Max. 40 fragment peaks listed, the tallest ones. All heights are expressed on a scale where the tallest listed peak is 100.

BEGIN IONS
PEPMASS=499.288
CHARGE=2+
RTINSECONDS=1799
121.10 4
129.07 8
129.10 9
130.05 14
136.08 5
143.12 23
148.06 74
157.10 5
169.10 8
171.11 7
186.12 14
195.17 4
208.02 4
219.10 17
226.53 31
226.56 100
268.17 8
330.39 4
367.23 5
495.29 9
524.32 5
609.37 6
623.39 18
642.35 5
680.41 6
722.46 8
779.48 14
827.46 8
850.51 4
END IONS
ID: GLGKPAVVGAE
Match confidence: 99%
Modified residues: none; Molecular formula: C44H76N12O14; Theoretical neutral mass: 996.5604 Da; Share of listed intensity explained: 62%; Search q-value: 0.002; Protein: Pyruvate, phosphate dikinase (SAMN02745226_00613, A0A1M7S7Q3); Protein positions: 467-477; Organism: Fervidobacterium gondwanense; Observed mass: 996.561 Da; Specificity: one end was not made by the enzyme; Order not shown by the fragments: G1-L2, G3-K4, P5-A6
Peak annotations: y1 at 148.06 | a2 at 143.12 | b7 at 623.39 | y2 at 219.10 | y1-H2O at 130.05 | internal GK at 186.12 | b9 at 779.48 | internal VG-CO at 129.10 | internal PAVVGA at 495.29 | internal PA at 169.10 | y9 at 827.46 | internal GA at 129.07 | internal PAV at 268.17 | b8 at 722.46 | b2 at 171.11 | internal PAVV at 367.23 | internal VG at 157.10 | b6 at 524.32 | y7 at 642.35 | b10 at 850.51

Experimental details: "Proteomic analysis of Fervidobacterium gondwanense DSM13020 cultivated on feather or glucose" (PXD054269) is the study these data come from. Sample origin: Fervidobacterium gondwanense DSM 13020. Proteins extracted by bead-beating, short SDS-PAGE migration, single band excised, cysteine alkylation, trypsin digestion; peptides analysed on Orbitrap Exploris 480 in data-dependent mode; spectral counting quantification. Sample details: strain: DSM 13020; genome: CP126501. Protein cleavage by trypsin. Measured on Orbitrap Exploris 480.